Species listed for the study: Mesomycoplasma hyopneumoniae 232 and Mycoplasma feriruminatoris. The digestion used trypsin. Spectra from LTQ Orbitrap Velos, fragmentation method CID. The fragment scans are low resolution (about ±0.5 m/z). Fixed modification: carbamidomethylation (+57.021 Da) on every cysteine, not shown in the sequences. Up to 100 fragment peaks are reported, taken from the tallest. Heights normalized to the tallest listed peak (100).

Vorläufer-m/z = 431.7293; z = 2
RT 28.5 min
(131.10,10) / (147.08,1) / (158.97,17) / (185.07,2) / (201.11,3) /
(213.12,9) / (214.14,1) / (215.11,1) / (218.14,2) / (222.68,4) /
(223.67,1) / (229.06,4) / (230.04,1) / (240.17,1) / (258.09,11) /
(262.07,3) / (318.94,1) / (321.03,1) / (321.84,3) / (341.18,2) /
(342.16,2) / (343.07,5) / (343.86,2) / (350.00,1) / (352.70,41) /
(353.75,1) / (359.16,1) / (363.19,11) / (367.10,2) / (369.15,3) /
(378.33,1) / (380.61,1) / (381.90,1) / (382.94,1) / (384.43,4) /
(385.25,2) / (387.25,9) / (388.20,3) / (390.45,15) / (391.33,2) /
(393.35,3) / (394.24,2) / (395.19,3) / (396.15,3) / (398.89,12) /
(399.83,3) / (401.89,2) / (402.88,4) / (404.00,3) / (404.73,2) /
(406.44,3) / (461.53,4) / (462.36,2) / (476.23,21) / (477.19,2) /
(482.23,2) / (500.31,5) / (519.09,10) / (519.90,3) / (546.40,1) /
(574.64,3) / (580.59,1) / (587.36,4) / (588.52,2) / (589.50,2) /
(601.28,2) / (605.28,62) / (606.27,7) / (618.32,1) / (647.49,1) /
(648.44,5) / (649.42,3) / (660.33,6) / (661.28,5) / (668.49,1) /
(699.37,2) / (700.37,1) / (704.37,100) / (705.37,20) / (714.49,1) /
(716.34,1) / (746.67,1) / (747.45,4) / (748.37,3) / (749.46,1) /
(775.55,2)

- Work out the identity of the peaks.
  y2 +DK = 262.07, y3 +T = 363.19, y4 +I = 476.23, y5 +E = 605.28, y6 +V = 704.37, y6^2 = 352.70, b2 +SA = 158.97, b3 +V = 258.09, b4 +E = 387.25, b5 +I = 500.31, y5-H2O = 587.36, b4-H2O = 369.15, a2 = 131.10, y4 iso1 = 477.19, y5-H2O iso1 = 588.52, y5 iso1 = 606.27, y6 iso1 = 705.37

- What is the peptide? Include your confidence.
  SAVEITDK (confidence 99%)

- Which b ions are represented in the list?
  b2, b3, b4 and b5.

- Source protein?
  2,3-bisphosphoglycerate-independent phosphoglycerate mutase (gpmI, Q5ZZU2, Mesomycoplasma hyopneumoniae), residues 377 to 384; the same sequence is also encoded elsewhere (other genes: 2).